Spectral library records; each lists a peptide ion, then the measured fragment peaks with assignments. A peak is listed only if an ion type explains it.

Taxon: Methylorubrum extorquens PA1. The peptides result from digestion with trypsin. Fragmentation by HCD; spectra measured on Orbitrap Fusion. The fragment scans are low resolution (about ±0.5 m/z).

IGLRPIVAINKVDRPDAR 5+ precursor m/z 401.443
157.20 = 7 <y1-H2O>
158.03 = 8 <y1-NH3>
171.24 = 8 <b2>
175.06 = 25 <y1>
229.12 = 7 <y2-NH3>
246.13 = 100 <y2>
375.28 = 8 <b7++>
418.96 = 8 <y11+++>
458.15 = 11 <y4>
509.34 = 12 <a5>
535.79 = 20 <y9++>
537.43 = 26 <b5>
627.90 = 8 <y11++>
Estimated confidence: near certain

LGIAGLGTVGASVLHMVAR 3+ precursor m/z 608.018
143.13 = 19 <a2>
157.13 = 7 <y1-H2O>
171.14 = 21 <b2>
175.08 = 13 <y1>
246.18 = 14 <y2>
307.21 = 11 <y5++>
345.17 = 12 <y3>
355.27 = 17 <b4>
384.29 = 18 <a5>
456.99 = 13 <y8++>
476.26 = 23 <y4>
520.96 = 40 <y10++>
564.49 = 7 <b7-H2O>
570.31 = 34 <y11++>
613.39 = 39 <y5>
614.42 = 10 <y5 M+1>
620.94 = 19 <y12++>
640.44 = 13 <y13-H2O++>
649.48 = 73 <y13++>
706.07 = 17 <y14++>
725.61 = 20 <y15-H2O++>
726.47 = 54 <y6>
727.47 = 10 <y6 M+1>
734.44 = 54 <y15++>
761.15 = 24 <y16-H2O++>
770.09 = 63 <y16++>
825.62 = 15 <y7>
855.33 = 20 <y18++>
912.59 = 38 <y8>
913.57 = 13 <y8 M+1>
983.64 = 31 <y9>
1040.66 = 100 <y10>
1041.69 = 35 <y10 M+1>
1139.75 = 22 <y11>
1140.71 = 14 <y11 M+1>
Estimated confidence: near certain